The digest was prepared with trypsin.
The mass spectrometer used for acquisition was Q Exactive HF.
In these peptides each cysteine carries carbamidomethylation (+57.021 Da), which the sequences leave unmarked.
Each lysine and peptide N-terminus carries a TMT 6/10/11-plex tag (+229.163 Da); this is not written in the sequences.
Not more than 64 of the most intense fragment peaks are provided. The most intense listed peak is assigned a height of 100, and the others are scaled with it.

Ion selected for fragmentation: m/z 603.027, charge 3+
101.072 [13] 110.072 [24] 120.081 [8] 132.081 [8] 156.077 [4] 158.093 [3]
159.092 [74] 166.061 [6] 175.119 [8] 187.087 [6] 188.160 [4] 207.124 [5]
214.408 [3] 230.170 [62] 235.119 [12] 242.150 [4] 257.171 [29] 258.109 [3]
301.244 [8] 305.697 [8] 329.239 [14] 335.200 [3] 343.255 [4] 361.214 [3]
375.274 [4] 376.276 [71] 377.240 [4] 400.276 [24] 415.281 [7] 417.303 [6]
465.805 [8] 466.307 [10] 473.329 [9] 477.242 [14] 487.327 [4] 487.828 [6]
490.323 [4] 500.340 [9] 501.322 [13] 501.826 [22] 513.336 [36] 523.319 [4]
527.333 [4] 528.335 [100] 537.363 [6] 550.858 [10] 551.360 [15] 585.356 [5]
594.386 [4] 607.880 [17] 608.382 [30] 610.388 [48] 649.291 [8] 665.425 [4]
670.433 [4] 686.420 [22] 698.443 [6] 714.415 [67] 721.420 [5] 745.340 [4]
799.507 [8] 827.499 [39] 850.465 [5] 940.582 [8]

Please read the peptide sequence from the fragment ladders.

At charge 3+, a precursor m/z of 603.027 gives a neutral mass of 1806.059 Da.

Reading the y ions from the C-terminus, with water plus a proton (19.018) as the start:
y1 376.276: +357.258 = K(+229.16)
y2 513.336: +137.060 = H
y3 610.388: +97.052 = P
Step from the last y ion to MH+: 1196.68 = a stretch that the mass alone does not identify

b ladder, starting at 1.007 for a proton, read from the N-terminus:
b1 329.239: +328.232 = V with the terminal +229.16
b2 400.276: +71.037 = A
b3 528.335: +128.059 = Q
b4 714.415: +186.080 = W
b5 827.499: +113.084 = L/I
b6 940.582: +113.083 = L/I

Between the cleavages of b 940.582 and y 610.388, by the precursor mass: 257.10 = possibly A + W, or E + Q (order not shown)

Partial sequence: VAQWLL[257.10]PHK. L is written for L/I.

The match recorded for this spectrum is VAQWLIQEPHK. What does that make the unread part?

257.10: QE, 257.101 by calculation
Calculated mass 1806.056 Da; observed 1806.059 Da.

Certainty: very strong, 99%
Labelled peaks: y1+ (376.276), y2+ (513.336), y2++ (257.171), y3+ (610.388), y3++ (305.697), b1+ (329.239), b2+ (400.276), b3+ (528.335), b4+ (714.415), b5+ (827.499), b6+ (940.582), y4-H2O+ (721.420), y4-H2O++ (361.214), y5-NH3+ (850.465), a1+ (301.244), a3+ (500.340), a4+ (686.420), a5+ (799.507), internal PH-CO (207.124), internal PH (235.119), internal IQ (242.150), internal QE (258.109), immonium Q (101.072), immonium H (110.072), immonium W (159.092), cleaved tag (230.170)